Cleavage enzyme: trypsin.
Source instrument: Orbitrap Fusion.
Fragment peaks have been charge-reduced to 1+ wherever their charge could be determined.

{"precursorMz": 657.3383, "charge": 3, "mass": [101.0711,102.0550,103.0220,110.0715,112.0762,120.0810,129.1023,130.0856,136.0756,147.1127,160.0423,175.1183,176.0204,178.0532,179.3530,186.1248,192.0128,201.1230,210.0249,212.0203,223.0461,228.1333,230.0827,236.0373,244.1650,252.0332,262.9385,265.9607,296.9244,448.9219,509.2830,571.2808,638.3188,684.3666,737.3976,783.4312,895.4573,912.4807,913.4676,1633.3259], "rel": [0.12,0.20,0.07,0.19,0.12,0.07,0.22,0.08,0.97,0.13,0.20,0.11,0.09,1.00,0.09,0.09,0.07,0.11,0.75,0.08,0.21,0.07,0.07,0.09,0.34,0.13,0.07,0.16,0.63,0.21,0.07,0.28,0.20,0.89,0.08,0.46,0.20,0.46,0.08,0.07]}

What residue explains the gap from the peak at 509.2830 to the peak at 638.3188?
The distance between the peaks is 129.0358, which fits the residue mass of glutamate (E), 129.0426.

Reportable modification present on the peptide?
No.

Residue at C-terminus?
Residue: lysine (K).

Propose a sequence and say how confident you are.
- RVEADLVEYGTVEQHPK (secure, 99%)

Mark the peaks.
immonium Q = 101.0711; immonium E = 102.0550; immonium H = 110.0715; b2-NH3 2+ = 120.0810; y1-H2O = 129.1023; y1-NH3 = 130.0856; immonium Y = 136.0756; y1 = 147.1127; internal TV = 201.1230; y2 = 244.1650; y4 = 509.2830; b5 = 571.2808; y5 = 638.3188; b6 = 684.3666; y6 = 737.3976; b7 = 783.4312; y8 = 895.4573; b8 = 912.4807

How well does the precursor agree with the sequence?
Since the calculated m/z is 657.3374, the error works out to +1.3 ppm.

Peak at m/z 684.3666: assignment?
m/z: 684.3666 | Ion: b6 | Description: the first 6 residues (RVEADL), charge 1+

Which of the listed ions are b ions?
b5, b6, b7 and b8.